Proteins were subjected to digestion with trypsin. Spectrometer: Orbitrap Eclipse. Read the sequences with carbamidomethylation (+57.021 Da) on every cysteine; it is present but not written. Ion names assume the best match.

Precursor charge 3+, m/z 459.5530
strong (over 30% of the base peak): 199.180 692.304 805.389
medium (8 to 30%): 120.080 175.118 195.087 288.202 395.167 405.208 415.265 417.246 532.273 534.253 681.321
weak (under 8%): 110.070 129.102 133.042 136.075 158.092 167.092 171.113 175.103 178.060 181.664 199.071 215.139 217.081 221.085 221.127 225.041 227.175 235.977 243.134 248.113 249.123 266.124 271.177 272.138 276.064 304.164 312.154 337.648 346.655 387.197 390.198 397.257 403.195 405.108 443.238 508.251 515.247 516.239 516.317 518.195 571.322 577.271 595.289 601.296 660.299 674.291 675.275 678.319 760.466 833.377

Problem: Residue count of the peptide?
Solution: Number of residues: 12.

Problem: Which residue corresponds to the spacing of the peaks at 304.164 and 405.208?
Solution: Here the gap is 101.044, a match for threonine (T) with its residue mass of 101.048.

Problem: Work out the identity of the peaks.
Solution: 175.118 (y1 +R), 304.164 (y2 +E), 405.208 (y3 +T), 534.253 (y4 +E), 681.321 (y5 +F), 195.087 (b2 +GH), 266.124 (b3 +A), 395.167 (b4 +E), 508.251 (b5 +L), 595.289 (b6 +S), 158.092 (y1-NH3), 387.197 (y3-H2O), 516.239 (y4-H2O), 248.113 (b3-H2O), 577.271 (b6-H2O), 678.319 (b7-H2O), 167.092 (a2), 110.070 (H immonium), 120.080 (F immonium)

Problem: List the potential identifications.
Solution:
  GHAELSTFETER (secure, 99%)
Probably mixed in: ILCDEIR, charge 2, m/z 459.74; its peaks: 227.175 (b2), 288.202 (y2), 417.246 (y3), 532.273 (y4), 692.304 (y5), 805.389 (y6)